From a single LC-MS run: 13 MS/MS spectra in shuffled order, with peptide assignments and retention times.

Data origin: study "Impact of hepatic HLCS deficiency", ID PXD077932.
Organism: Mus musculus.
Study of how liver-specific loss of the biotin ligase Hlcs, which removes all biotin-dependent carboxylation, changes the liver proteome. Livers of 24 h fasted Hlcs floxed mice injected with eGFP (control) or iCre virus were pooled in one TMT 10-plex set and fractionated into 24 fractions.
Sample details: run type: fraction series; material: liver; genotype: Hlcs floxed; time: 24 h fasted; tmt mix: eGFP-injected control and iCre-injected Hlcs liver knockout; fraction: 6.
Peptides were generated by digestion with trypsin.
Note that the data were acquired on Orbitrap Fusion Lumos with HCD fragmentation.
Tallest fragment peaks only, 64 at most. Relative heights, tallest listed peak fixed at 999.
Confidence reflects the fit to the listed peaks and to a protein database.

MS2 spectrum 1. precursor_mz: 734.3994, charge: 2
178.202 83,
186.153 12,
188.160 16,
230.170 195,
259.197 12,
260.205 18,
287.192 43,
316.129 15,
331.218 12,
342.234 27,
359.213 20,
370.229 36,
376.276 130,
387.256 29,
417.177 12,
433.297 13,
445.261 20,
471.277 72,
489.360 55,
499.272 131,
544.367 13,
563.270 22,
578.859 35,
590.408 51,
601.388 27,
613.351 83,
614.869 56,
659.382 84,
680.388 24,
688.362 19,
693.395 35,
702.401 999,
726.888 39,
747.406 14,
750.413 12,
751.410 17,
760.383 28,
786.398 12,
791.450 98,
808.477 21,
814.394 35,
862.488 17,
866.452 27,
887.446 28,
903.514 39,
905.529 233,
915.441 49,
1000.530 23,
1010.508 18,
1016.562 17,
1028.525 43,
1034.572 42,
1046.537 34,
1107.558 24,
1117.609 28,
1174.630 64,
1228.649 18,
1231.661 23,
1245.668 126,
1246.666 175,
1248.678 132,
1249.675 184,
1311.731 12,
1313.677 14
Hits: {"[TMT6plex]-GM[Oxidation]EPW[Dioxidation]TLK[TMT6plex]": "highly likely, 90%"}
Interpreted peaks: p-CH4SO^2 (702.401), y5 (905.529), whole tag (230.170), b3-CH4SO (499.272), y1 (376.276), y4-NH3 (791.450), y2 (489.360), y3 (590.408), b6-CH4SO (915.441), b1 (287.192), b7-CH4SO (1028.525), y6 (1034.572), b2-CH4SO (370.229), b5-CH4SO (814.394), y7-CH4SO (1117.609), b3 (563.270), y4 (808.477), y6-H2O (1016.562), a1 (259.197)
Recorded at 50.4 min

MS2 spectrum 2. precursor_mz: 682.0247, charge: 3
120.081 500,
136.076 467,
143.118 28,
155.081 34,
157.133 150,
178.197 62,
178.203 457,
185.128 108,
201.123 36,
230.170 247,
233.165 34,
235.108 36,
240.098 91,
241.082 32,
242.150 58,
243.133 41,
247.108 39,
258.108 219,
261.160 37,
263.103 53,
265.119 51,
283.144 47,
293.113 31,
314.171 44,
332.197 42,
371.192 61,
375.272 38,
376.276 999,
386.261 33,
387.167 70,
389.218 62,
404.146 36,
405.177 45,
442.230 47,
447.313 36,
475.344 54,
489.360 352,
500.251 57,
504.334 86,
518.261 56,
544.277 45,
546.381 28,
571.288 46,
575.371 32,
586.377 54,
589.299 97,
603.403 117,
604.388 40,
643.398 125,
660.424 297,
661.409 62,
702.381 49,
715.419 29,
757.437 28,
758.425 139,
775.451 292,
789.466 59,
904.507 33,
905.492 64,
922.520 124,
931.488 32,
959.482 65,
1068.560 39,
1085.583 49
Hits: {"ALEQFLQEYFDGNLK[TMT6plex]": "almost certain, 99%"}
Interpreted peaks: y1 (376.276), imm(F) (120.081), imm(Y) (136.076), y2 (489.360), y4 (660.424), y5 (775.451), whole tag (230.170), internal-EQ (258.108), a2 (157.133), y5-NH3 (758.425), y4-NH3 (643.398), y6 (922.520), y3 (603.403), b2 (185.128), b5 (589.299), internal-EQ-H2O (240.098), internal-EQF-H2O (387.167), b8 (959.482), y6-NH3 (905.492), internal-QFL (389.218), internal-LEQ (371.192), internal-LQ (242.150), internal-LEQF (518.261), y3-NH3 (586.377), internal-FD (263.103), internal-EY-CO (265.119), b6 (702.381), y7 (1085.583), b4 (442.230), b5-H2O (571.288), internal-EQF (405.177), b3 (314.171), internal-LE (243.133), y7-NH3 (1068.560), internal-FL (261.160), internal-FD-CO (235.108), internal-FL-CO (233.165), y6-H2O (904.507), a8 (931.488), internal-EY (293.113), y5-H2O (757.437)
Recorded at 76.6 min

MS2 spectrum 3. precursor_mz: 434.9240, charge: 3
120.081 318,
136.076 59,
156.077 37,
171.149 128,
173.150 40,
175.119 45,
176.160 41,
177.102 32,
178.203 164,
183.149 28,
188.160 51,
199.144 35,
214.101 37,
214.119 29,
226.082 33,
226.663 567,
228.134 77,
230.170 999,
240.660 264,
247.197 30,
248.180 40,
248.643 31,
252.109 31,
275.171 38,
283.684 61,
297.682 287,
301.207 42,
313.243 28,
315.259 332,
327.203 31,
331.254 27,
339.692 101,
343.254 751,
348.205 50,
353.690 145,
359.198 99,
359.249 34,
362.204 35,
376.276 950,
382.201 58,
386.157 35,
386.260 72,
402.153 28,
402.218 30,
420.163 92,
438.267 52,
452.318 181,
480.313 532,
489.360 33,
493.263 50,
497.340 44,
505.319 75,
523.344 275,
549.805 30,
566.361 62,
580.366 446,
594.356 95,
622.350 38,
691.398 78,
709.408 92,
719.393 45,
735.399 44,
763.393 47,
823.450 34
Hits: {"[TMT6plex]-LHNEGFK[TMT6plex]": "almost certain, 99%"}
Interpreted peaks: whole tag (230.170), y1 (376.276), b1 (343.254), b2 (480.313), y3 (580.366), a1 (315.259), imm(F) (120.081), b3^2 (297.682), y2 (523.344), b2^2 (240.660), a2 (452.318), b4-NH3^2 (353.690), b3 (594.356), y4 (709.408), y4-H2O (691.398), a3 (566.361), b5-NH3^2 (382.201), b5-NH3 (763.393), b4^2 (362.204), y1-NH3 (359.249), y5 (823.450), internal-HN (252.109)
Recorded at 36.3 min

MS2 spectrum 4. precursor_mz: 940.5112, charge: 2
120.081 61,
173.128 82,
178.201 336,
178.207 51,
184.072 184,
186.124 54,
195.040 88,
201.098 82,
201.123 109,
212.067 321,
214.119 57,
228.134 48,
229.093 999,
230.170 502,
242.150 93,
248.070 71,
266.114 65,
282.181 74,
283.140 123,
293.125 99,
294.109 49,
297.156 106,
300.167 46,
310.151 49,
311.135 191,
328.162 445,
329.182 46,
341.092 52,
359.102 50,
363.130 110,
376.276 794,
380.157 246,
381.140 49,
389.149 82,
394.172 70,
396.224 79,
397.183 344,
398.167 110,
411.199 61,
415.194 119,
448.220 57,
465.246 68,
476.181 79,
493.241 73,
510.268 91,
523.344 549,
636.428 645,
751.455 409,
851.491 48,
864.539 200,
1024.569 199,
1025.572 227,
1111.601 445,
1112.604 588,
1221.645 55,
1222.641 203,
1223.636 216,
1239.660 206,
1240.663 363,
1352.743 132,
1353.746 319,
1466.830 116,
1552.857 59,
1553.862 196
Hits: {"NNVSLLQSC[Carbamidomethyl]IDLFK[TMT6plex]": "almost certain, 99%"}
Interpreted peaks: b2 (229.093), y1 (376.276), y3 (636.428), y7 isotope (1112.604), y2 (523.344), whole tag (230.170), y7 (1111.601), b3 (328.162), y4 (751.455), b4-H2O (397.183), b2-NH3 (212.067), y6 isotope (1025.572), y8-NH3 isotope (1223.636), y8 (1239.660), y8-NH3 (1222.641), y5 (864.539), y6 (1024.569), b3-NH3 (311.135), y9 (1352.743), b4 (415.194), b4-NH3 (398.167), internal-SL (201.123), internal-LQ (242.150), b5-H2O (510.268), a2 (201.098), internal-SL-CO (173.128), internal-C[Carbamidomethyl]ID (389.149), internal-SC[Carbamidomethyl]ID (476.181), internal-SC[Carbamidomethyl] (248.070), imm(F) (120.081), y11 (1552.857), internal-NV (214.119), y8-H2O (1221.645), internal-NV-CO (186.124), b3-H2O (310.151), internal-LQS (329.182), a3 (300.167)
Recorded at 69.5 min

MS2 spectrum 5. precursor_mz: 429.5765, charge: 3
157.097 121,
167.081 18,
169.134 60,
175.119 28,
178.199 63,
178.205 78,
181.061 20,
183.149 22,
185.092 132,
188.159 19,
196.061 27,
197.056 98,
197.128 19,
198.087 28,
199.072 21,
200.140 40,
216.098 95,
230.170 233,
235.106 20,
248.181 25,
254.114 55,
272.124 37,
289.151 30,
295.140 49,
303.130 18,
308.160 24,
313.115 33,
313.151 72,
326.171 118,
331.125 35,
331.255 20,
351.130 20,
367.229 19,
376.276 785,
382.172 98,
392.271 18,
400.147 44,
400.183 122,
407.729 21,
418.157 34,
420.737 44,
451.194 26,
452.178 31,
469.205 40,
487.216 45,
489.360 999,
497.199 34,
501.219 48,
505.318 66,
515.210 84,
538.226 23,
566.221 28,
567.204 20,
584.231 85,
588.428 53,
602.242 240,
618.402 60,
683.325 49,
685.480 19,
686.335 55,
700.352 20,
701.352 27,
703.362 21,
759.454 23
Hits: {"SPSQSDPVLK[TMT6plex]": "almost certain, 99%"}
Interpreted peaks: y2 (489.360), y1 (376.276), b6 (602.242), whole tag (230.170), b2 (185.092), b4 (400.183), a2 (157.097), b4-H2O (382.172), internal-SQ (216.098), b6-H2O (584.231), internal-PSQSD (515.210), internal-PSQ (313.151), internal-PV-CO (169.134), b3-H2O (254.114), y3 (588.428), internal-PSQ-H2O (295.140), b5 (487.216), b5-H2O (469.205), b3 (272.124), internal-QSD (331.125), internal-SQSD (418.157), internal-QSD-H2O (313.115), internal-SQ-H2O (198.087), internal-PV (197.128), y4 (685.480), b2-H2O (167.081), internal-SQS (303.130)
Recorded at 31.1 min

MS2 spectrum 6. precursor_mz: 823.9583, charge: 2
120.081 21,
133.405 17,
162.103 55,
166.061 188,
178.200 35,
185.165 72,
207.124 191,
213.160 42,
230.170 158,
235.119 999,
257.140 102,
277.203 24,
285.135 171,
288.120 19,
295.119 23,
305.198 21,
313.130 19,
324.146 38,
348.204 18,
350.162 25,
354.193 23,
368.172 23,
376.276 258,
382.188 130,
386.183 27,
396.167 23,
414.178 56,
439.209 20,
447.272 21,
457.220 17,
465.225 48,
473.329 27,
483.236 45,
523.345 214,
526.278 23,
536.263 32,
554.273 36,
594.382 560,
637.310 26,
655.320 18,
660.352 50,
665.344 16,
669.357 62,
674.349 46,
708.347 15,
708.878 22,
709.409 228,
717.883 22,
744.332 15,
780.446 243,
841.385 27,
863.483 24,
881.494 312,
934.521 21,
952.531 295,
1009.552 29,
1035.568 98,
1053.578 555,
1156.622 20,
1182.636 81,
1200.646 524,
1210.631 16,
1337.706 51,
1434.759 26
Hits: {"VIPHFTATADAFK[TMT6plex]": "almost certain, 99%"}
Interpreted peaks: internal-PH (235.119), y3 (594.382), y8 (1053.578), y9 (1200.646), y6 (881.494), y7 (952.531), y1 (376.276), y5 (780.446), y4 (709.409), y2 (523.345), internal-PH-CO (207.124), internal-HF (285.135), whole tag (230.170), internal-PHF (382.188), internal-HF-CO (257.140), y8-H2O (1035.568), y9-H2O (1182.636), a2 (185.165), y10^2 (669.357), y10 (1337.706), y10-H2O^2 (660.352), internal-PHFT (483.236), b2 (213.160), internal-PHFTA (554.273), internal-HFT (386.183), y11 (1434.759), y6-H2O (863.483), internal-HFT-H2O (368.172), y11^2 (717.883), y11-H2O^2 (708.878), imm(F) (120.081), y7-H2O (934.521), b4 (447.272), internal-TAD (288.120), internal-PHFTAT (655.320), internal-IPH (348.204), internal-HFTA (457.220)
Recorded at 54.5 min

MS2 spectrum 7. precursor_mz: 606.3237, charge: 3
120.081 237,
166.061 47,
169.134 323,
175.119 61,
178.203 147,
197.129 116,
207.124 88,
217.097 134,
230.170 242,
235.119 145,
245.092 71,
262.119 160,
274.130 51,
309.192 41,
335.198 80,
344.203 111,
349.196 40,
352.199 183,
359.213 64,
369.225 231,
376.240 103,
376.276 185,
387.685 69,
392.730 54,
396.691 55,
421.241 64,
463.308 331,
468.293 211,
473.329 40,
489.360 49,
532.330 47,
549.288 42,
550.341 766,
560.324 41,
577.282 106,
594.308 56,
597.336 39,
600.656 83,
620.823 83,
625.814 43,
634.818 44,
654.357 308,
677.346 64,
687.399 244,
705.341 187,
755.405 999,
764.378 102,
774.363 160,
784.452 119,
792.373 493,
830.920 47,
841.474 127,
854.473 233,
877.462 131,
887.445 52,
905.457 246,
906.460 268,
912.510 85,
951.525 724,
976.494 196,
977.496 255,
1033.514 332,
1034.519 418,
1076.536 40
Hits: {"[TMT6plex]-EW[Dioxidation]QSLAGPHSSK[TMT6plex]": "highly likely, 90%"}
Interpreted peaks: y3 (550.341), b4 (792.373), b7 isotope (1034.519), b7 (1033.514), y2 (463.308), b5 isotope (906.460), b5 (905.457), y4 (687.399), whole tag (230.170), b6 (976.494), b3 (705.341), y1 (376.276), b4-H2O (774.363), a5 (877.462), y6 (841.474), y5 (784.452), y4^2 (344.203), b2 (577.282), a4 (764.378), y7 (912.510), p-NH3^3 (600.656), y4-H2O^2 (335.198), a3 (677.346), y6^2 (421.241), b1 (359.213), y5^2 (392.730), b5-H2O (887.445), y3-H2O (532.330), a2 (549.288)
Recorded at 40.1 min

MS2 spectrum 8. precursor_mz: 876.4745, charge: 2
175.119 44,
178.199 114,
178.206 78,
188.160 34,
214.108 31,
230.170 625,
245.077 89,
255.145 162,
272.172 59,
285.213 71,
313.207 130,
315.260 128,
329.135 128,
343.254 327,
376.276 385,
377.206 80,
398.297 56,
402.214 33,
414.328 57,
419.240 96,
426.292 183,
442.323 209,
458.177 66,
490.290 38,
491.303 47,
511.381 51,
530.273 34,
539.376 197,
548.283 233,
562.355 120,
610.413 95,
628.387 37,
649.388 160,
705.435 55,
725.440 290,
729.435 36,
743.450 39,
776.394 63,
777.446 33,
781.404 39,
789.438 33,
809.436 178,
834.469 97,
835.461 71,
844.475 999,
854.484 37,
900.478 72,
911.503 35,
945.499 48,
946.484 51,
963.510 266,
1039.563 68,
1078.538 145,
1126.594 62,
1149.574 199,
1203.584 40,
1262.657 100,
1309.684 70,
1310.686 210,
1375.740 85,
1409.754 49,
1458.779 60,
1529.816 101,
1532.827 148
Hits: {"[TMT6plex]-M[Oxidation]LLADQ[Deamidated]GQSWK[TMT6plex]": "highly likely, 90%", "[TMT6plex]-M[Oxidation]LLADQGQ[Deamidated]SWK[TMT6plex]": "less likely, 10%"}
These differ only in where the modification sits.
Interpreted peaks for the first candidate: p-CH4SO^2 (844.475), whole tag (230.170), y1 (376.276), b5-CH4SO (725.440), y6 (963.510), y8 (1149.574), b3-CH4SO (539.376), b2-CH4SO (426.292), y3 (649.388), y7 (1078.538), y2 (562.355), y9 (1262.657), y5 (834.469), b4-CH4SO (610.413), y10 (1375.740), b1 (377.206), b6-H2O (900.478), b8-CH4SO (1039.563), b9-CH4SO (1126.594), y6-NH3 (946.484), y6-H2O (945.499), b2 (490.290), b6-CH4SO (854.484), b7-CH4SO (911.503), y4 (777.446), b5 (789.438)
Recorded at 57.8 min

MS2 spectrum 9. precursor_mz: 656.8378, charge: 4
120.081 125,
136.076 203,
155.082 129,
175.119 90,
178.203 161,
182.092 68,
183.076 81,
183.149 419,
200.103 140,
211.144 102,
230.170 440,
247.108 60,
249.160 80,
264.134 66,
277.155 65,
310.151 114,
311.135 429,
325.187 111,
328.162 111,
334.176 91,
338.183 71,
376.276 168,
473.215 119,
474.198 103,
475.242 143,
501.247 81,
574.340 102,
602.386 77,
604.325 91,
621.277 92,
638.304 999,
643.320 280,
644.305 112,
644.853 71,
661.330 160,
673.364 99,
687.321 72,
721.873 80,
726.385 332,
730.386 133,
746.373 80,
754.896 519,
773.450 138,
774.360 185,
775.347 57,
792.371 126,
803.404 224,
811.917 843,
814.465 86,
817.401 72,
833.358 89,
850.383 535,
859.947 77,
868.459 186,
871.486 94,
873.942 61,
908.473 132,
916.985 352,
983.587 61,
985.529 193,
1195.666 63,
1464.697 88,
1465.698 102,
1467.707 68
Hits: {"QAQYLGMPINGPFK[TMT6plex]PDHYRY": "almost certain, 99%"}
Interpreted peaks: y4 (638.304), y11^2 (811.917), y6 (850.383), y10^2 (754.896), whole tag (230.170), b3-NH3 (311.135), internal-PI-CO (183.149), y13^2 (916.985), y9^2 (726.385), b6-H2O (643.320), y11-NH3^2 (803.404), imm(Y) (136.076), y12^2 (868.459), b7-H2O (774.360), b6 (661.330), b2 (200.103), y13-NH3^2 (908.473), internal-GP (155.082), b7 (792.371), imm(F) (120.081), b4-H2O (473.215), b3-H2O (310.151), b6-NH3 (644.305), b3 (328.162), internal-PIN (325.187), b4-NH3 (474.198), internal-PI (211.144), y4-NH3 (621.277), internal-YLG (334.176), y7^2 (604.325), y6-NH3 (833.358), internal-PFK[TMT6plex]PD (814.465), y3 (501.247), b2-NH3 (183.076), internal-YL-CO (249.160), y12-NH3^2 (859.947), internal-PFK[TMT6plex] (602.386), y2 (338.183), b2-H2O (182.092), internal-YL (277.155), b7-NH3 (775.347)
Recorded at 58.7 min

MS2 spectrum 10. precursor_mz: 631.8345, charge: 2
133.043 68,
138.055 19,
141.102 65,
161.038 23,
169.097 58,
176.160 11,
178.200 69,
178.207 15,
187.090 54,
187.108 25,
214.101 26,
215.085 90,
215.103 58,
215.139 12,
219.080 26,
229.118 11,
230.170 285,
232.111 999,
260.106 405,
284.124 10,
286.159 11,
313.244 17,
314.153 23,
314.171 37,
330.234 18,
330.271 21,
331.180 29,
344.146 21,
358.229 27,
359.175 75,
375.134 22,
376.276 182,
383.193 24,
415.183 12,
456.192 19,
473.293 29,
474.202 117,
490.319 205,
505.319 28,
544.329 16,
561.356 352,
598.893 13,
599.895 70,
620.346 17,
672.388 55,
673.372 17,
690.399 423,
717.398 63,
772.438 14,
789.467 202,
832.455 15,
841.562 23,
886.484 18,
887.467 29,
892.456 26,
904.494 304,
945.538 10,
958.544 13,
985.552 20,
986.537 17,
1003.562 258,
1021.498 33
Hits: {"C[Carbamidomethyl]VVDVEANK[TMT6plex]": "almost certain, 99%"}
Interpreted peaks: a2 (232.111), y4 (690.399), b2 (260.106), y3 (561.356), y6 (904.494), whole tag (230.170), y7 (1003.562), y2 (490.319), y5 (789.467), y1 (376.276), b4 (474.202), b3 (359.175), a1 (133.043), internal-VD (215.103), y4-H2O (672.388), internal-VVD (314.171), y2-NH3 (473.293), a3 (331.180), y6-NH3 (887.467), internal-VD-CO (187.108), internal-DVE (344.146), y7-H2O (985.552), b4-H2O (456.192), y6-H2O (886.484), y4-NH3 (673.372), y7-NH3 (986.537), y3-NH3 (544.329), y5-NH3 (772.438), internal-DVEA (415.183), internal-VE (229.118)
Recorded at 36.7 min

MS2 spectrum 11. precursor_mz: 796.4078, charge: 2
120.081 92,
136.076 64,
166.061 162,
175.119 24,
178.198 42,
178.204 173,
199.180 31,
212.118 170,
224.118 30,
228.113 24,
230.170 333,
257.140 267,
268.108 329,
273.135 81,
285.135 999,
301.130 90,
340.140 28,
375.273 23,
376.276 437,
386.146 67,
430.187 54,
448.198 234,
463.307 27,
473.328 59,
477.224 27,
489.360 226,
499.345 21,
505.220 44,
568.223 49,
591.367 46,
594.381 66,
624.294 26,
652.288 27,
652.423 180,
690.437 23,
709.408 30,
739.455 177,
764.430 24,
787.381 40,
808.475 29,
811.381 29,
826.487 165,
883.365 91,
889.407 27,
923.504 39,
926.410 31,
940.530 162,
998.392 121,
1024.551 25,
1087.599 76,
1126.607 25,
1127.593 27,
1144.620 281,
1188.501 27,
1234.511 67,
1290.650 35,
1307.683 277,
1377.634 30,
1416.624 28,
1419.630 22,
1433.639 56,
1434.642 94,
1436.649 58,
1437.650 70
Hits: {"FHYGFNSSYLK[TMT6plex]": "almost certain, 99%"}
Interpreted peaks: b2 (285.135), y1 (376.276), whole tag (230.170), y8 (1144.620), y9 (1307.683), a2 (257.140), b3 (448.198), y2 (489.360), y3 (652.423), y4 (739.455), y5 (826.487), y6 (940.530), imm(F) (120.081), internal-HY (301.130), internal-HY-CO (273.135), y7 (1087.599), imm(Y) (136.076), b3-H2O (430.187), b4 (505.220), y6-NH3 (923.504), y9-NH3 (1290.650), y5-H2O (808.475), b5 (652.288), a4 (477.224), y8-NH3 (1127.593), a5 (624.294), y8-H2O (1126.607)
Recorded at 53.7 min

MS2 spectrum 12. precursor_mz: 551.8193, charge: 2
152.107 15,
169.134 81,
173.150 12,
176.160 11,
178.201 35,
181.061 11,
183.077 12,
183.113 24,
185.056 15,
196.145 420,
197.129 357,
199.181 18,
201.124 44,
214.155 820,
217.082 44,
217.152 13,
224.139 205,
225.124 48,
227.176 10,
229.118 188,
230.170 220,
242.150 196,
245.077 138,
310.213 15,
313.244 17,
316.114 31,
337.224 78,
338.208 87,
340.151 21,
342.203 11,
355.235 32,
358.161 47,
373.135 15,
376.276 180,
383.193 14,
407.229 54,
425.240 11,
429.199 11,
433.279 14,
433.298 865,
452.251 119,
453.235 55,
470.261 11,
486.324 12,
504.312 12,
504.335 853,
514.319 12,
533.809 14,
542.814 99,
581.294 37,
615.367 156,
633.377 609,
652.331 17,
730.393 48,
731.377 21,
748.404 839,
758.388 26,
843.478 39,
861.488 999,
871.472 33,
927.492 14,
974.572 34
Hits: {"QILDEAGK[TMT6plex]": "almost certain, 99%"}
Interpreted peaks: y6 (861.488), y2 (433.298), y3 (504.335), y5 (748.404), a2 (214.155), y4 (633.377), whole tag (230.170), b2-H2O (224.139), b2 (242.150), internal-LD (229.118), y1 (376.276), y4-H2O (615.367), internal-DE (245.077), b4-H2O (452.251), p-H2O^2 (542.814), b3-NH3 (338.208), b3-H2O (337.224), b4-NH3 (453.235), b2-NH3 (225.124), y5-H2O (730.393), internal-LDE (358.161), internal-DE-CO (217.082), internal-LD-CO (201.124), y6-H2O (843.478), b5-H2O (581.294), y7 (974.572), b3 (355.235), internal-DEA (316.114), internal-LDE-H2O (340.151), y5-NH3 (731.377), internal-IL-CO (199.181), b6-H2O (652.331), internal-DEAG (373.135), y3-H2O (486.324), internal-ILD (342.203), internal-LDEA (429.199), b4 (470.261), internal-IL (227.176)
Recorded at 35.5 min

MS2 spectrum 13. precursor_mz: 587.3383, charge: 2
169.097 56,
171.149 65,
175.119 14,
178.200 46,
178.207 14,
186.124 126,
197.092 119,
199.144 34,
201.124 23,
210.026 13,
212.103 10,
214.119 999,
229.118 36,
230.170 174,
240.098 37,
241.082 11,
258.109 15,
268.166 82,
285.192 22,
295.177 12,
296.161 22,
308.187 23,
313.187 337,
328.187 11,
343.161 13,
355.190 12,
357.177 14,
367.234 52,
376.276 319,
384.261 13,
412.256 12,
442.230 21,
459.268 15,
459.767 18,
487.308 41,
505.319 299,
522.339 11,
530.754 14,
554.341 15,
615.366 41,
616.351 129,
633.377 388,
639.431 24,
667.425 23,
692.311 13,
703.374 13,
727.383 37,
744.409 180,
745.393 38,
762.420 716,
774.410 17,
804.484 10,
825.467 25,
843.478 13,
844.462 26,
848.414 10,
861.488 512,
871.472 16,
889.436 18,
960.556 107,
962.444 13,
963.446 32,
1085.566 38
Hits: {"VNVVEQEK[TMT6plex]": "almost certain, 99%"}
Interpreted peaks: b2 (214.119), y4 (762.420), y5 (861.488), y3 (633.377), b3 (313.187), y1 (376.276), y2 (505.319), y4-H2O (744.409), whole tag (230.170), y3-NH3 (616.351), a2 (186.124), b2-NH3 (197.092), y6 (960.556), internal-VV-CO (171.149), y2-H2O (487.308), y3-H2O (615.366), y4-NH3 (745.393), internal-EQ-H2O (240.098), internal-VE (229.118), internal-VV (199.144), y5-NH3 (844.462), internal-VE-CO (201.124), b3-NH3 (296.161), a3 (285.192), internal-NVVE (442.230), internal-EQ (258.109), internal-VEQ (357.177), a4 (384.261), y5-H2O (843.478), b3-H2O (295.177), b4 (412.256), internal-VVE (328.187)
Recorded at 27.2 min